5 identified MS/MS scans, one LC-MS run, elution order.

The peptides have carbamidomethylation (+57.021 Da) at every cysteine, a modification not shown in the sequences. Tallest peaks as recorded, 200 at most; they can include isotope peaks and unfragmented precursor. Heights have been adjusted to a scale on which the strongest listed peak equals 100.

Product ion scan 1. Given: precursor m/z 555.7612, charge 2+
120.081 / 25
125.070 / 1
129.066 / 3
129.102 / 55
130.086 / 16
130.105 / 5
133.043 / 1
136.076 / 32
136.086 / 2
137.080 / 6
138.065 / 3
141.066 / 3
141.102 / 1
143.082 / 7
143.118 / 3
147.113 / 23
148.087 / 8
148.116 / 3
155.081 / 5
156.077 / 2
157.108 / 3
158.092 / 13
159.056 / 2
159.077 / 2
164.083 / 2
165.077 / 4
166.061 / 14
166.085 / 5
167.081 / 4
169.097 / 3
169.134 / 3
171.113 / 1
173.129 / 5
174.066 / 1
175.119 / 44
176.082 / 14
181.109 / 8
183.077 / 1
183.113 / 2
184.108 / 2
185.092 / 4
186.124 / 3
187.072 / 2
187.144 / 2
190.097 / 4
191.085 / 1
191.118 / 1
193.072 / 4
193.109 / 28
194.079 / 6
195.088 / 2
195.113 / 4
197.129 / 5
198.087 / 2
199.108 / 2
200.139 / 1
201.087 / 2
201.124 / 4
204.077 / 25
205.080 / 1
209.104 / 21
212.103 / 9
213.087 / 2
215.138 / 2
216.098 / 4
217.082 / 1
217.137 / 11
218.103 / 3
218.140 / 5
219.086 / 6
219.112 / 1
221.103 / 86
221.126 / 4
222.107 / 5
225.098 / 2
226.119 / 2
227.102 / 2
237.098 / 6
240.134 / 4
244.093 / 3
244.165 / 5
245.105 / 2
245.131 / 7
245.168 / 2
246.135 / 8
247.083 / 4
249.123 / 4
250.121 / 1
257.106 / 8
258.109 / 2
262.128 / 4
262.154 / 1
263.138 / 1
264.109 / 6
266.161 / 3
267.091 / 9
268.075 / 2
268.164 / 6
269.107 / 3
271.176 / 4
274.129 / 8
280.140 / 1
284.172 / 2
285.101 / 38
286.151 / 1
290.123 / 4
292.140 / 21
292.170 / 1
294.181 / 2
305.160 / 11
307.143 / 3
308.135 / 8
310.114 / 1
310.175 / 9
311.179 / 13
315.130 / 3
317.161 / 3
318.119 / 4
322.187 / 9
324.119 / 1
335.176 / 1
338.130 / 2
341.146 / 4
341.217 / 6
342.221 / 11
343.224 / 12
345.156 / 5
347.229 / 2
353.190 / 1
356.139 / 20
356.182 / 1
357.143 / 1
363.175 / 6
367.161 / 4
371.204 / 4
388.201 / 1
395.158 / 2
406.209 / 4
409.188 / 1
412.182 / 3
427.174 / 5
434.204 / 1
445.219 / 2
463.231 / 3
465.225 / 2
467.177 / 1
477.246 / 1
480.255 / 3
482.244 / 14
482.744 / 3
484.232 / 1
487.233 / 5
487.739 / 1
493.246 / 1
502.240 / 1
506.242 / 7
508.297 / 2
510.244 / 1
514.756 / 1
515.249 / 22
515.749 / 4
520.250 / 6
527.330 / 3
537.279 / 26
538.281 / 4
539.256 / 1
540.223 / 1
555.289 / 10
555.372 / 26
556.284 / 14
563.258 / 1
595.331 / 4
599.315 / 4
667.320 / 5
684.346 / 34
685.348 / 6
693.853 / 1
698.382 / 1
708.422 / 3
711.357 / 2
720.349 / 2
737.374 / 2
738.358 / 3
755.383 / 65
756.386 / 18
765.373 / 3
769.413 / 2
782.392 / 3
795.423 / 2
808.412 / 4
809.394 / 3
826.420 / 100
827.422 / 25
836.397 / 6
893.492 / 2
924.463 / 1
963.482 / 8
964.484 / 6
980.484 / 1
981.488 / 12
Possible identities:
1. M[Oxidation]HAAFGGTFR [99%]
Assignments: 120.081 -> immonium F; 157.108 -> y1-H2O; 158.092 -> y1-NH3; 175.119 -> y1; 198.087 -> internal-GGT-H2O; 216.098 -> internal-GGT; 221.103 -> b2-CH4SO; 222.107 -> b2-CH4SO M+1; 257.106 -> a2; 258.109 -> a2 M+1; 267.091 -> b2-H2O; 280.140 -> internal-HAA; 285.101 -> b2; 292.140 -> b3-CH4SO; 305.160 -> y2-NH3; 322.187 -> y2; 338.130 -> b3-H2O; 356.139 -> b3; 357.143 -> b3 M+1; 363.175 -> b4-CH4SO; 406.209 -> y3-NH3; 427.174 -> b4; 463.231 -> y4-NH3; 480.255 -> y4; 482.244 -> y9²⁺; 482.744 -> y9²⁺ M+1; 510.244 -> b5-CH4SO; 520.250 -> y5-NH3; 537.279 -> y5; 538.281 -> y5 M+1; 667.320 -> y6-NH3; 684.346 -> y6; 685.348 -> y6 M+1; 737.374 -> y7-H2O; 738.358 -> y7-NH3; 755.383 -> y7; 756.386 -> y7 M+1; 808.412 -> y8-H2O; 809.394 -> y8-NH3; 826.420 -> y8; 827.422 -> y8 M+1; 963.482 -> y9; 964.484 -> y9 M+1

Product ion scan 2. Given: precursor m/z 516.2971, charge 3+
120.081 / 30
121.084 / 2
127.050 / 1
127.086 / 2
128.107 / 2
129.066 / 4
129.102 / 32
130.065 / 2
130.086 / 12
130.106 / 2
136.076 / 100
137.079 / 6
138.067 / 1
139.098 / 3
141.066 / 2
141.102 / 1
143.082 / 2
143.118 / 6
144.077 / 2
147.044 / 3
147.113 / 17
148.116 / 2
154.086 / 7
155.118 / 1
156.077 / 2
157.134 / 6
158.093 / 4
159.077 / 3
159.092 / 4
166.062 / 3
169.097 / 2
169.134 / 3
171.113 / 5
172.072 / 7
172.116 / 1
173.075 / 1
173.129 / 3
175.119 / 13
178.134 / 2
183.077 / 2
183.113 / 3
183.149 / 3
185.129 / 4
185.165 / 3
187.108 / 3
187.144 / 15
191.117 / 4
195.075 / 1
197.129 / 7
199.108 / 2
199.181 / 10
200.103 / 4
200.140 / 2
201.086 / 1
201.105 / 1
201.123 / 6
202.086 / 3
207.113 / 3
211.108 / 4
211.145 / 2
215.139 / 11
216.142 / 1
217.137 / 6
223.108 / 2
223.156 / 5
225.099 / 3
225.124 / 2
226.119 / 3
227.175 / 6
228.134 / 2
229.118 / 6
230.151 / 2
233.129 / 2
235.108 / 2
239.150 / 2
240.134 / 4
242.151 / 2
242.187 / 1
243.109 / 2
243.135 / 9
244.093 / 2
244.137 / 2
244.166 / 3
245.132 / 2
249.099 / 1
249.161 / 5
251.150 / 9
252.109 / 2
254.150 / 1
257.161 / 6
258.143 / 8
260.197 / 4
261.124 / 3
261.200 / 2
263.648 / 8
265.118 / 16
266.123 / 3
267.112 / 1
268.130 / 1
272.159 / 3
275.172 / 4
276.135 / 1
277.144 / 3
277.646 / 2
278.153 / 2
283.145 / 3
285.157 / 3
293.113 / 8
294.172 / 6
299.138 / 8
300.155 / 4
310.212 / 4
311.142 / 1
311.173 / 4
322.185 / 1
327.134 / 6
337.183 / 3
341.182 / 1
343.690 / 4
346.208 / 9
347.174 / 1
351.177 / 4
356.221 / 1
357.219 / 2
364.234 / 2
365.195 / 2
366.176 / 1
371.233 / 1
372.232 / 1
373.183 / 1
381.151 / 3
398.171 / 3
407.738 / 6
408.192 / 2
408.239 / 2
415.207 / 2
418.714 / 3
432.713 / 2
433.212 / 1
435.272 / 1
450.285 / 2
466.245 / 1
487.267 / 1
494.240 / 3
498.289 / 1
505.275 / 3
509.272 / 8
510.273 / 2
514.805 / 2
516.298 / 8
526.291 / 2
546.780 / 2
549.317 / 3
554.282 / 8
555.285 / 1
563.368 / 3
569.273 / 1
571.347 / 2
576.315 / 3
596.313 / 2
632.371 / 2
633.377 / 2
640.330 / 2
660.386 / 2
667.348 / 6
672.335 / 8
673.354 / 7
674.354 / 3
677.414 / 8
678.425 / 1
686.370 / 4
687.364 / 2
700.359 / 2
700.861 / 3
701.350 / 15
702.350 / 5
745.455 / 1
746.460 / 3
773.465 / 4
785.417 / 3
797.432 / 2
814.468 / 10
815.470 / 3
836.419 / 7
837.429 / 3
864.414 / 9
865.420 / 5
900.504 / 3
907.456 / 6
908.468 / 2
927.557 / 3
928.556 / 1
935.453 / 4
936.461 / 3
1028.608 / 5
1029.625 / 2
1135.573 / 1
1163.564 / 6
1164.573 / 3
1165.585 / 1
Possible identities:
1. YEILTIHNLFRK [99%]
Assignments: 120.081 -> immonium F; 121.084 -> immonium F M+1; 129.102 -> y1-H2O; 130.086 -> y1-NH3; 130.106 -> y1-H2O M+1; 136.076 -> immonium Y; 137.079 -> immonium Y M+1; 147.113 -> y1; 148.116 -> y1 M+1; 265.118 -> a2; 266.123 -> a2 M+1; 293.113 -> b2; 356.221 -> internal-EIL; 365.195 -> internal-IHN; 407.738 -> y6²⁺; 408.239 -> y6²⁺ M+1; 450.285 -> y3; 466.245 -> internal-TIHN; 516.298 -> precursor³⁺; 563.368 -> y4; 571.347 -> y9²⁺; 660.386 -> y5-NH3; 677.414 -> y5; 797.432 -> y6-NH3; 814.468 -> y6; 815.470 -> y6 M+1; 927.557 -> y7; 928.556 -> y7 M+1; 1028.608 -> y8

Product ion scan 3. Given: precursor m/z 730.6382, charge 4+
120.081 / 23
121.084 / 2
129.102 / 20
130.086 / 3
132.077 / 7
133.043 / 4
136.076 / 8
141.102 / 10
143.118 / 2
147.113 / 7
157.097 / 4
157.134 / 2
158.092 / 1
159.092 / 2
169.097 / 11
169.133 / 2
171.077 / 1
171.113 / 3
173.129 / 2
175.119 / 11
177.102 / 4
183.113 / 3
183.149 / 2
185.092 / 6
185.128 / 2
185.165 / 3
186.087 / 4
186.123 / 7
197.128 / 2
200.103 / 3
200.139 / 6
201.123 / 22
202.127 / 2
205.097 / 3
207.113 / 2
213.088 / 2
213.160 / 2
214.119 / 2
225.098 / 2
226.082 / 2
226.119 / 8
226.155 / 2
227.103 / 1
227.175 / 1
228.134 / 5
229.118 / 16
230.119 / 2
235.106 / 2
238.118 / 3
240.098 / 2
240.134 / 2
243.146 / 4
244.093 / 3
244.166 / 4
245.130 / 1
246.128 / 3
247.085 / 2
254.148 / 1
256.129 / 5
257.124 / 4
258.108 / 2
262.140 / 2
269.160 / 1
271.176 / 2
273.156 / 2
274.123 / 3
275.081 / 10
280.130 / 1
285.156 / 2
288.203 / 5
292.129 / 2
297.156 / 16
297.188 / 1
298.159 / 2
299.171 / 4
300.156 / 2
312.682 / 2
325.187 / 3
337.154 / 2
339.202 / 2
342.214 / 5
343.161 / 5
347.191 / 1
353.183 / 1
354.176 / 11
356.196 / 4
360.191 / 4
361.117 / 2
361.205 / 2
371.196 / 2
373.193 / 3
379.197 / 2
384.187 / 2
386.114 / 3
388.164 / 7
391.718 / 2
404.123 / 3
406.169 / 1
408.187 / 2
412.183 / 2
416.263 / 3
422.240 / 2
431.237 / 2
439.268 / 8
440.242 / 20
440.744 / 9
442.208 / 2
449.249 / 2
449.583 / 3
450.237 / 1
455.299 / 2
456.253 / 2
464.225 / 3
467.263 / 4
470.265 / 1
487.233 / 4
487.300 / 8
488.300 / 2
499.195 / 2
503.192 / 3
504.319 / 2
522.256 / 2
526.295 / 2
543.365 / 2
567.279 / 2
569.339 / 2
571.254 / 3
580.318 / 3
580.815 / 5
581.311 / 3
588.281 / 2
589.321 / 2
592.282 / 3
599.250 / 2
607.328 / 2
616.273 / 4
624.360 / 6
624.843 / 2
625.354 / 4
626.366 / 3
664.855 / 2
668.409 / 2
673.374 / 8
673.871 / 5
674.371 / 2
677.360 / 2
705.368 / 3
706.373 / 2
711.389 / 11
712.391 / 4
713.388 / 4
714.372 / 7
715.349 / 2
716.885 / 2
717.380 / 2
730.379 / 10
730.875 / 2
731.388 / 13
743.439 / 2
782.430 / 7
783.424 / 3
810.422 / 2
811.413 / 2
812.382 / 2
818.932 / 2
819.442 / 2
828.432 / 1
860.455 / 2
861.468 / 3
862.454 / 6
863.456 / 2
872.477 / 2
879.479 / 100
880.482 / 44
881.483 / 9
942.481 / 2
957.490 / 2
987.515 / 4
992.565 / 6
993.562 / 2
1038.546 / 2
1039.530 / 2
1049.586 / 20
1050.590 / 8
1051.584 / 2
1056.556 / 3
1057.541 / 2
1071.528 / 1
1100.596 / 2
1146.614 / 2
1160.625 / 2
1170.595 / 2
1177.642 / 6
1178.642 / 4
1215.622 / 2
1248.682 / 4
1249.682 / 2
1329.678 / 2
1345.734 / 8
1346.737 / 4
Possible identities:
1. VENCLVNKVNLGFSPAQGLPASHAQLR [99%]
Assignments: 120.081 -> immonium F; 121.084 -> immonium F M+1; 133.043 -> immonium C(cam); 141.102 -> internal-PA-CO; 143.118 -> internal-LG-CO; 157.097 -> internal-SP-CO; 158.092 -> y1-NH3; 169.097 -> internal-PA; 171.113 -> internal-LG; 175.119 -> y1; 177.102 -> internal-GF-CO; 185.092 -> internal-SP; 185.165 -> internal-LV-CO; 186.087 -> internal-QG; 186.123 -> internal-VN-CO; 200.103 -> internal-AQ; 200.139 -> internal-NL-CO; 201.123 -> a2; 202.127 -> a2 M+1; 205.097 -> internal-GF; 207.113 -> internal-FS-CO; 213.160 -> internal-LV; 214.119 -> internal-VN; 225.098 -> internal-SH; 226.082 -> internal-EN-H2O; 228.134 -> internal-NL; 229.118 -> b2; 230.119 -> b2 M+1; 235.106 -> internal-FS; 238.118 -> internal-SPA-H2O; 243.146 -> internal-NK; 244.093 -> internal-EN; 246.128 -> internal-CL-CO; 247.085 -> internal-NC-CO; 256.129 -> internal-SPA; 257.124 -> internal-AQG; 271.176 -> y2-NH3; 274.123 -> internal-CL; 275.081 -> internal-NC; 285.156 -> internal-NLG; 288.203 -> y2; 292.129 -> internal-GFS; 297.156 -> internal-PAQ; 298.159 -> internal-PAQ M+1; 299.171 -> internal-QGL; 312.682 -> y5²⁺; 339.202 -> internal-GLPA; 342.214 -> internal-VNK; 343.161 -> b3; 347.191 -> y6-H2O²⁺; 354.176 -> internal-PAQG; 356.196 -> y6²⁺; 373.193 -> internal-CLV; 384.187 -> internal-SPAQ; 386.114 -> internal-ENC-H2O; 388.164 -> internal-NCL; 391.718 -> y7²⁺; 404.123 -> internal-ENC; 416.263 -> y3; 431.237 -> y8-H2O²⁺; 440.242 -> y8²⁺; 440.744 -> y8²⁺ M+1; 449.249 -> y13³⁺; 449.583 -> y13³⁺ M+1; 455.299 -> internal-LVNK; 456.253 -> internal-NKVN; 464.225 -> internal-PASHA; 467.263 -> internal-PAQGL; 487.233 -> internal-NCLV; 487.300 -> y4; 488.300 -> y4 M+1; 503.192 -> b4; 580.318 -> y11-H2O²⁺; 580.815 -> y11-NH3²⁺; 588.281 -> a5; 589.321 -> y11²⁺; 592.282 -> internal-PASHAQ; 599.250 -> b5-NH3; 607.328 -> y5-NH3; 616.273 -> b5; 624.360 -> y5; 624.843 -> y12²⁺; 664.855 -> y13-NH3²⁺; 673.374 -> y13²⁺; 673.871 -> y13²⁺ M+1; 674.371 -> y13²⁺ M+2; 711.389 -> y6; 712.391 -> y6 M+1; 713.388 -> y6 M+2; 715.349 -> b6; 716.885 -> y14²⁺; 782.430 -> y7; 810.422 -> y16-NH3²⁺; 818.932 -> y16²⁺; 861.468 -> y8-H2O; 862.454 -> y8-NH3; 863.456 -> y8-NH3 M+1; 879.479 -> y8; 880.482 -> y8 M+1; 881.483 -> y8 M+2; 957.490 -> b8; 992.565 -> y9; 993.562 -> y9 M+1; 1038.546 -> b9-H2O; 1039.530 -> b9-NH3; 1049.586 -> y10; 1050.590 -> y10 M+1; 1051.584 -> y10 M+2; 1056.556 -> b9; 1160.625 -> y11-NH3; 1170.595 -> b10; 1177.642 -> y11; 1178.642 -> y11 M+1; 1248.682 -> y12; 1249.682 -> y12 M+1; 1345.734 -> y13; 1346.737 -> y13 M+1

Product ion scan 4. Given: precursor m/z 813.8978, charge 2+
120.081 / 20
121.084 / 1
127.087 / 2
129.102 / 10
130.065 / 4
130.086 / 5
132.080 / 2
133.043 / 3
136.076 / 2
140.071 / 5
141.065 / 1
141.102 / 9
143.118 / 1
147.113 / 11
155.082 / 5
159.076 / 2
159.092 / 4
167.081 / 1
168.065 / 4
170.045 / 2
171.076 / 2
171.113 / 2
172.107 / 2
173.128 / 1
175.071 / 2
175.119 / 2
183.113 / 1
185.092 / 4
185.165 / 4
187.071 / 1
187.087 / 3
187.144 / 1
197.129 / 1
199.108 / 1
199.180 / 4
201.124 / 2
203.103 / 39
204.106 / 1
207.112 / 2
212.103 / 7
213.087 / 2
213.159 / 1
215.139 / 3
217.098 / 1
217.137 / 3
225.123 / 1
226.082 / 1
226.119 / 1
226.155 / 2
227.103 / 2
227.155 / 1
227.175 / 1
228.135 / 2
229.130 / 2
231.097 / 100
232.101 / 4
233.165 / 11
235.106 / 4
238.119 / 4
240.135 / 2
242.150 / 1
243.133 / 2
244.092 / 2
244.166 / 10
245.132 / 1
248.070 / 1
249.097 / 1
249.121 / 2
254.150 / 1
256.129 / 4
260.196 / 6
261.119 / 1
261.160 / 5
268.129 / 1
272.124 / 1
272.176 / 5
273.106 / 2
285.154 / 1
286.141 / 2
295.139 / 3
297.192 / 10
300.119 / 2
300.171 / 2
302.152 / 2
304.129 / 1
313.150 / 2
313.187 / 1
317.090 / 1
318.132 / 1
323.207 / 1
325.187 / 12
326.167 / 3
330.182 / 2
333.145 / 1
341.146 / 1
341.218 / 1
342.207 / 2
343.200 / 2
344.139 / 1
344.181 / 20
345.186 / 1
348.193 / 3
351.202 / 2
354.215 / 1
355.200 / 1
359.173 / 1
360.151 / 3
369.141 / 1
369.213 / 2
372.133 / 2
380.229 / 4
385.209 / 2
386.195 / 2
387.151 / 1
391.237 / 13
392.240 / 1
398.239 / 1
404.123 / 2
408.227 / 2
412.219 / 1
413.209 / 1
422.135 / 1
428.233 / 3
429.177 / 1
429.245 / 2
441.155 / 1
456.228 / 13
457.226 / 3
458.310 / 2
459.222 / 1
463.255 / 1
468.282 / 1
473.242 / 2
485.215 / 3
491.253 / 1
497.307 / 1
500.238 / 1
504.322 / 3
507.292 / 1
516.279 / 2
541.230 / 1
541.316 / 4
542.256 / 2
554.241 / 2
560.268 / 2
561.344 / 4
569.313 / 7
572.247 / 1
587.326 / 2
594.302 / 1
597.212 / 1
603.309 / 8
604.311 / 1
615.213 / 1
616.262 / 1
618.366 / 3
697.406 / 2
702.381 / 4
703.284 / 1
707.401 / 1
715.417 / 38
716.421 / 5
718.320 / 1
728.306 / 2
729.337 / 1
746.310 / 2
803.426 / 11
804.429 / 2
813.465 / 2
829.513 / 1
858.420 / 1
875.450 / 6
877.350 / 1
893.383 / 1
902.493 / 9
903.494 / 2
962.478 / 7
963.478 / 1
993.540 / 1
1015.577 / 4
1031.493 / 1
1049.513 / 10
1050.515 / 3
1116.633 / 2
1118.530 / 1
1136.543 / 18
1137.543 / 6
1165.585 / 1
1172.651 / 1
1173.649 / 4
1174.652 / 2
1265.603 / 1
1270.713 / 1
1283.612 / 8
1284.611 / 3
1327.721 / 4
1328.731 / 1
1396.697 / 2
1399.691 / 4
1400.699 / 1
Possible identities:
1. TELFSSSCPGGIMLK [99%]
Assignments: 120.081 -> immonium F; 121.084 -> immonium F M+1; 127.087 -> internal-PG-CO; 129.102 -> y1-H2O; 130.086 -> y1-NH3; 133.043 -> immonium C(cam); 143.118 -> internal-GI-CO; 147.113 -> y1; 155.082 -> internal-PG; 171.113 -> internal-GI; 175.071 -> internal-SS; 203.103 -> a2; 204.106 -> a2 M+1; 207.112 -> internal-FS-CO; 212.103 -> internal-PGG; 213.087 -> b2-H2O; 215.139 -> internal-EL-CO; 217.098 -> internal-FS-H2O; 217.137 -> internal-IM-CO; 225.123 -> internal-EL-H2O; 228.135 -> internal-GGI; 231.097 -> b2; 232.101 -> b2 M+1; 233.165 -> internal-LF-CO; 235.106 -> internal-FS; 243.133 -> internal-EL; 245.132 -> internal-IM; 248.070 -> internal-SC; 260.196 -> y2; 261.160 -> internal-LF; 302.152 -> internal-GIM; 325.187 -> internal-PGGI; 326.167 -> b3-H2O; 330.182 -> internal-LFS-H2O; 344.181 -> b3; 345.186 -> b3 M+1; 348.193 -> internal-LFS; 359.173 -> internal-GGIM; 372.133 -> internal-CPGG; 391.237 -> y3; 392.240 -> y3 M+1; 422.135 -> internal-SSSC; 456.228 -> internal-PGGIM; 463.255 -> a4; 473.242 -> b4-H2O; 491.253 -> b4; 504.322 -> y4; 560.268 -> b5-H2O; 561.344 -> y5; 569.313 -> internal-PGGIML; 618.366 -> y6; 715.417 -> y7; 716.421 -> y7 M+1; 858.420 -> y8-NH3; 875.450 -> y8; 962.478 -> y9; 963.478 -> y9 M+1; 1031.493 -> y10-H2O; 1049.513 -> y10; 1050.515 -> y10 M+1; 1118.530 -> y11-H2O; 1136.543 -> y11; 1137.543 -> y11 M+1; 1265.603 -> y12-H2O; 1283.612 -> y12; 1284.611 -> y12 M+1; 1396.697 -> y13

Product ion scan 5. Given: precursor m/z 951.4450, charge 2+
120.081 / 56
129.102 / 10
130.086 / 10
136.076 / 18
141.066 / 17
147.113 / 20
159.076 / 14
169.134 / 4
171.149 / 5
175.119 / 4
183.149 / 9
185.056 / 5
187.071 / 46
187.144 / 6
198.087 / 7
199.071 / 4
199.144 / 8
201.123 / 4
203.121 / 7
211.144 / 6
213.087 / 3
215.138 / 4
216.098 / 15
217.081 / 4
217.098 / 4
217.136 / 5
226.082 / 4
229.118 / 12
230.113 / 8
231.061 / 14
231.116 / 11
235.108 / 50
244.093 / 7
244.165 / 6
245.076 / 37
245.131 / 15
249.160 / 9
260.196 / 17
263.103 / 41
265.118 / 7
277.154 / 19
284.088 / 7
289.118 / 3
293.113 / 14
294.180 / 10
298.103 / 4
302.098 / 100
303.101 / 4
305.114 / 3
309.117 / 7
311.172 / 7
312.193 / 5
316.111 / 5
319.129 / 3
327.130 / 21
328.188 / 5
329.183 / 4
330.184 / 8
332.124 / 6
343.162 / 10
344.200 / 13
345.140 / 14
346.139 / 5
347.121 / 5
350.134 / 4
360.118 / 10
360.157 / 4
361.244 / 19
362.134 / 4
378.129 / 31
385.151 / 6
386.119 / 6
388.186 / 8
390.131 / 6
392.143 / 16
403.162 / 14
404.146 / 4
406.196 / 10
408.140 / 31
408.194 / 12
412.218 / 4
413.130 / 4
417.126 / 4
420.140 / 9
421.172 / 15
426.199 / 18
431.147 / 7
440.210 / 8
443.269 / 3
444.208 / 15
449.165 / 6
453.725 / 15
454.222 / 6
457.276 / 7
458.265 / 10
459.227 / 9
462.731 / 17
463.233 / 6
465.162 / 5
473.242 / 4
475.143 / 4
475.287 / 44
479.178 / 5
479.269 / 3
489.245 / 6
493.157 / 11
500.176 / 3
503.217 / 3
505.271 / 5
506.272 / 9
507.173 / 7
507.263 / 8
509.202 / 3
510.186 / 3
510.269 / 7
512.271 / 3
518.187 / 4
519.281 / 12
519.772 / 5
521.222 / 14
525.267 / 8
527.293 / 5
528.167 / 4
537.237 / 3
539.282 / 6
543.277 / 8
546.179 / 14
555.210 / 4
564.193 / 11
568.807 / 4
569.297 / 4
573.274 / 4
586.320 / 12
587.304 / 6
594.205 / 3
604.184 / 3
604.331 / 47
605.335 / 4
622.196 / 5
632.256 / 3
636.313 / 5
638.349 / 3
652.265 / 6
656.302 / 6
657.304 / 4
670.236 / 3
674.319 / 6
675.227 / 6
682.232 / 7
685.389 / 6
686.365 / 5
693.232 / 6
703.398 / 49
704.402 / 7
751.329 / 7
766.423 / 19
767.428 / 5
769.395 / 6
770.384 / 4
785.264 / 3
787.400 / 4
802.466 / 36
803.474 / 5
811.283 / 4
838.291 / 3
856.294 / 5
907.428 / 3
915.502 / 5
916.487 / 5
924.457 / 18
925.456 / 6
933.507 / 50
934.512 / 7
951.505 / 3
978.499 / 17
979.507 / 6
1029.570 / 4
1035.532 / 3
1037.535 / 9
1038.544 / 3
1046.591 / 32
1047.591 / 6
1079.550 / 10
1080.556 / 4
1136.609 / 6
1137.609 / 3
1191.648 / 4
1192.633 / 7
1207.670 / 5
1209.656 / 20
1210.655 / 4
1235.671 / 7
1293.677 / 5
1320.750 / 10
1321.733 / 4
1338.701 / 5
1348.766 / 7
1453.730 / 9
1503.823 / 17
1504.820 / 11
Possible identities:
1. ADDFDEYLMVVENTIK [99%]
Assignments: 120.081 -> immonium F; 129.102 -> y1-H2O; 130.086 -> y1-NH3; 136.076 -> immonium Y; 147.113 -> y1; 159.076 -> a2; 171.149 -> internal-VV-CO; 187.071 -> b2; 187.144 -> internal-TI-CO; 198.087 -> internal-NT-H2O; 199.144 -> internal-VV; 201.123 -> internal-VE-CO; 203.121 -> internal-MV-CO; 215.138 -> internal-TI; 216.098 -> internal-NT; 217.081 -> internal-DE-CO; 217.136 -> internal-LM-CO; 226.082 -> internal-EN-H2O; 229.118 -> internal-VE; 231.061 -> internal-DD; 231.116 -> internal-MV; 235.108 -> internal-DF-CO; 244.093 -> internal-EN; 245.076 -> internal-DE; 245.131 -> internal-LM; 249.160 -> internal-YL-CO; 260.196 -> y2; 263.103 -> internal-DF; 265.118 -> internal-EY-CO; 277.154 -> internal-YL; 284.088 -> b3-H2O; 293.113 -> internal-EY; 302.098 -> b3; 303.101 -> b3 M+1; 311.172 -> internal-NTI-H2O; 327.130 -> internal-ENT-H2O; 328.188 -> internal-VVE; 329.183 -> internal-NTI; 330.184 -> internal-MVV; 343.162 -> internal-VEN; 344.200 -> internal-LMV; 345.140 -> internal-ENT; 361.244 -> y3; 378.129 -> internal-DDF; 388.186 -> internal-EYL-H2O; 390.131 -> internal-DEY-H2O; 392.143 -> internal-FDE; 406.196 -> internal-EYL; 408.140 -> internal-DEY; 408.194 -> internal-YLM; 421.172 -> a4; 443.269 -> internal-LMVV; 444.208 -> internal-VENT; 449.165 -> b4; 457.276 -> y4-H2O; 458.265 -> y4-NH3; 459.227 -> internal-MVVE; 475.287 -> y4; 493.157 -> internal-DDFD; 507.173 -> internal-DFDE; 507.263 -> internal-YLMV; 521.222 -> internal-DEYL; 537.237 -> internal-EYLM; 546.179 -> b5-H2O; 555.210 -> internal-FDEY; 564.193 -> b5; 586.320 -> y5-H2O; 587.304 -> y5-NH3; 604.331 -> y5; 605.335 -> y5 M+1; 675.227 -> b6-H2O; 685.389 -> y6-H2O; 686.365 -> y6-NH3; 693.232 -> b6; 703.398 -> y6; 704.402 -> y6 M+1; 802.466 -> y7; 803.474 -> y7 M+1; 838.291 -> b7-H2O; 856.294 -> b7; 915.502 -> y8-H2O; 916.487 -> y8-NH3; 933.507 -> y8; 934.512 -> y8 M+1; 1029.570 -> y9-NH3; 1046.591 -> y9; 1047.591 -> y9 M+1; 1191.648 -> y10-H2O; 1192.633 -> y10-NH3; 1209.656 -> y10; 1210.655 -> y10 M+1; 1338.701 -> y11; 1453.730 -> y12

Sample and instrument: Proteins were subjected to digestion with trypsin. Spectra from Q Exactive.